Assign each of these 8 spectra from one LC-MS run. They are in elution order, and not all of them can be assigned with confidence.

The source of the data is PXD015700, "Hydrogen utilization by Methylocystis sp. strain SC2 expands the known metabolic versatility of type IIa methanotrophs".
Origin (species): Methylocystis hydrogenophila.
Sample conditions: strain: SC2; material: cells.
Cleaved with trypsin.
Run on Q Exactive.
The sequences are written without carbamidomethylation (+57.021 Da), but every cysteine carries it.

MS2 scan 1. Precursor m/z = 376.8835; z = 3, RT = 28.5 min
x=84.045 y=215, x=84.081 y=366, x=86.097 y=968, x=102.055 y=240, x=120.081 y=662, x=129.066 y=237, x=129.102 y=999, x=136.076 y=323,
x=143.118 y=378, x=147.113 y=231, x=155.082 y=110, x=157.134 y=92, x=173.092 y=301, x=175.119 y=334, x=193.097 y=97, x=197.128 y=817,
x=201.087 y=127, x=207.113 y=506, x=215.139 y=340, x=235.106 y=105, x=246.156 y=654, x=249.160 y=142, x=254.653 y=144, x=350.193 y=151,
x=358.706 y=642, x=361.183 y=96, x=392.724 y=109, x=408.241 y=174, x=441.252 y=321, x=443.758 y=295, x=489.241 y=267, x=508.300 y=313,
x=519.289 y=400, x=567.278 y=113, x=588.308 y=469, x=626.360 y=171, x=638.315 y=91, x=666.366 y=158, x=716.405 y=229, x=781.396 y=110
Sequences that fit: {"EIAVKVQDAR": "confident"}
Modifications: none
Calculated monoisotopic mass: 1127.6299 Da
Intensity explained: 44%
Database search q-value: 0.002
Residues whose order the peaks leave open: E1-I2
Interpreted peaks: 84.045: immonium E-H2O; 84.081: immonium K-NH3; 86.097: immonium L/I; 102.055: a1; 175.119: y1; 215.139: a2; 246.156: y2; 350.193: y6-NH3++; 358.706: y6++; 361.183: y3; 408.241: y7++; 443.758: y8++; 489.241: y4; 588.308: y5; 716.405: y6

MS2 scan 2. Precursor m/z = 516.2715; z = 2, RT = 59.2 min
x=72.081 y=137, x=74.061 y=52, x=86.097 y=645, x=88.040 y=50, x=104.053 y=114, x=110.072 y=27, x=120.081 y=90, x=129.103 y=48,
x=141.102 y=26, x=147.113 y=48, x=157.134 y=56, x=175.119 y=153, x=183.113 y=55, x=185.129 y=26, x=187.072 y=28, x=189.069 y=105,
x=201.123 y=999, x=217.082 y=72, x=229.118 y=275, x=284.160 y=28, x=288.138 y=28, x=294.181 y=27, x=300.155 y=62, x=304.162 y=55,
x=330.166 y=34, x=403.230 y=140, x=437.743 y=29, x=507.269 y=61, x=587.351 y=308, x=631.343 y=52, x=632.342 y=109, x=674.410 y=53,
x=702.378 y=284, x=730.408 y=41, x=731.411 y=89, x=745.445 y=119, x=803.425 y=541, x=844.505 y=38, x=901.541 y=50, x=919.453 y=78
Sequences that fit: {"DLTDALVER": "fairly confident"}
Modifications: none
Calculated monoisotopic mass: 1030.5295 Da
Intensity explained: 77%
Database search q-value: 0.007
Residues whose order the peaks leave open: D1-L2, A5-L6
Interpreted peaks: 72.081: immonium V; 74.061: immonium T; 86.097: immonium L/I; 88.040: a1; 157.134: internal-AL-CO; 175.119: y1; 185.129: internal-AL; 187.072: internal-DA; 201.123: a2; 217.082: internal-TD; 229.118: b2; 294.181: y5++; 300.155: internal-DAL; 304.162: y2; 330.166: b3; 403.230: y3; 507.269: prec-H2O++; 587.351: y5; 702.378: y6; 803.425: y7

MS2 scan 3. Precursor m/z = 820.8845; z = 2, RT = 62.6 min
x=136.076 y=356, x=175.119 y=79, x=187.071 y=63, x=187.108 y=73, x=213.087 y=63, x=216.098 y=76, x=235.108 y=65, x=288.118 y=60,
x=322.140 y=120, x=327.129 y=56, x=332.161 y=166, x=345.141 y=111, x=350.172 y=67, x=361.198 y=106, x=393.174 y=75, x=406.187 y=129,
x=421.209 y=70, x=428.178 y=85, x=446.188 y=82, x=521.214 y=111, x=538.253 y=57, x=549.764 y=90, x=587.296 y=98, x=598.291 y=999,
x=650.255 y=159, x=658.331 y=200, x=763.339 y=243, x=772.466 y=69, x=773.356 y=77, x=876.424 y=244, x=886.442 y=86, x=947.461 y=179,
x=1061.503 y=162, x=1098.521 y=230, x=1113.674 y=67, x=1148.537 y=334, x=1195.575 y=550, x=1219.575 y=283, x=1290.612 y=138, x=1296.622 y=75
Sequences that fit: no confident match

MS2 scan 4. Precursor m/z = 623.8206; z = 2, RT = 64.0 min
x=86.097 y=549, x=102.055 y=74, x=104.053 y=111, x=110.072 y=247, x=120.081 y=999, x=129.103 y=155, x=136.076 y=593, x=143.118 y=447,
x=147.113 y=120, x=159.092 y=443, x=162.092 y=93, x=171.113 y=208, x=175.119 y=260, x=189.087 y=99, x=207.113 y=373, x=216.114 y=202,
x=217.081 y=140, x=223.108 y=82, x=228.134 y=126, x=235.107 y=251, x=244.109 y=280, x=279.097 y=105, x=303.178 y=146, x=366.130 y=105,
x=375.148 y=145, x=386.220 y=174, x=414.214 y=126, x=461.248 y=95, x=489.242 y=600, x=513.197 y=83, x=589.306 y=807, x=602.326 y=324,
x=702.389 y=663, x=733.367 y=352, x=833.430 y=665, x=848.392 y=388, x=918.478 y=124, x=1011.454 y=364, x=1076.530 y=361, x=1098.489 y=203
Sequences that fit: none found

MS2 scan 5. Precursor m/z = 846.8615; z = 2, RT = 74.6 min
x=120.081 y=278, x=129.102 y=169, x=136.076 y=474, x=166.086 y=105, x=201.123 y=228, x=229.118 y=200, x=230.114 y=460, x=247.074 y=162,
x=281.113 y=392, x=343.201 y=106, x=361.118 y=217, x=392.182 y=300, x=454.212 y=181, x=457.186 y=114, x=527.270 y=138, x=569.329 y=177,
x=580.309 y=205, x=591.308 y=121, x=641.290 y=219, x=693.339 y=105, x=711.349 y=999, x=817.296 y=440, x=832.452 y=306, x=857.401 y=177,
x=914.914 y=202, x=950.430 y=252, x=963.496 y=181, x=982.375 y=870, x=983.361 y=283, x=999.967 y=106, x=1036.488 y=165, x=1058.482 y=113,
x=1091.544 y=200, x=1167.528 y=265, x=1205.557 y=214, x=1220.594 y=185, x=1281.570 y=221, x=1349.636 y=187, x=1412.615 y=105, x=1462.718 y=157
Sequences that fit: no peptide assigned

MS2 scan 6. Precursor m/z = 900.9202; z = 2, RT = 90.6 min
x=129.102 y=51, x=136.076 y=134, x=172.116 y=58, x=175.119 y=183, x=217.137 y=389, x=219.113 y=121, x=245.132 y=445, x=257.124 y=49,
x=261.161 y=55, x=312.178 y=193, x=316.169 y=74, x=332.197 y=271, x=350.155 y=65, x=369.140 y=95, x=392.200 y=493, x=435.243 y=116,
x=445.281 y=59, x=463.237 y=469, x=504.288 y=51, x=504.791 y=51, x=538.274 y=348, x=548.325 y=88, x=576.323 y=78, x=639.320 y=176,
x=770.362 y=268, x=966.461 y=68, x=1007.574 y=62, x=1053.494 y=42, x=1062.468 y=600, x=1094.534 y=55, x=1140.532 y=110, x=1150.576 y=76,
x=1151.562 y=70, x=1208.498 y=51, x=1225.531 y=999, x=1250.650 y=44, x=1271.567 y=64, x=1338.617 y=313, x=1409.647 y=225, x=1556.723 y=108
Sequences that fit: unidentified

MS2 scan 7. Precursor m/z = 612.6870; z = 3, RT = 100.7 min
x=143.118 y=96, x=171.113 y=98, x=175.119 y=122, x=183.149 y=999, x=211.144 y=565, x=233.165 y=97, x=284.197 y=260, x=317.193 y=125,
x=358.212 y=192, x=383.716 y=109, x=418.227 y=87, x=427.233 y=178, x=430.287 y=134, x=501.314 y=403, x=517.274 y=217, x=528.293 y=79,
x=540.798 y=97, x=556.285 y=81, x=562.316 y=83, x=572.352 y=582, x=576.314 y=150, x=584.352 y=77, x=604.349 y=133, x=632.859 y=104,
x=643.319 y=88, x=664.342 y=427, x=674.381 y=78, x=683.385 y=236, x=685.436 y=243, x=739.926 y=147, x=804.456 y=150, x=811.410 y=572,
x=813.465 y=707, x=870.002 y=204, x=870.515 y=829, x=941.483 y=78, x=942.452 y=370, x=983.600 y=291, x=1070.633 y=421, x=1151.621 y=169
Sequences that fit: no peptide assigned

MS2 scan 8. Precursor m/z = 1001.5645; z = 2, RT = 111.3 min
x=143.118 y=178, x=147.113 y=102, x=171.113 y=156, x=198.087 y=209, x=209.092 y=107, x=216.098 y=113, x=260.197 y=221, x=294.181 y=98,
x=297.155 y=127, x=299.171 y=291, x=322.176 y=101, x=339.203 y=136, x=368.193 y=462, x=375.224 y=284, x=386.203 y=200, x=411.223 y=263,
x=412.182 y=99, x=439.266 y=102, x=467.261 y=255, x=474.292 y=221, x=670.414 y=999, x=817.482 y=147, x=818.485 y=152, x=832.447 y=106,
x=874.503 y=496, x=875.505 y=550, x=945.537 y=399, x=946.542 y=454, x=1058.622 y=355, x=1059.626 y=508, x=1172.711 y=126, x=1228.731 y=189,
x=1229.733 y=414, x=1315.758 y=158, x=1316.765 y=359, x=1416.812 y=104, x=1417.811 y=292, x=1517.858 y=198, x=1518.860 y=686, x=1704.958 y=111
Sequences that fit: none found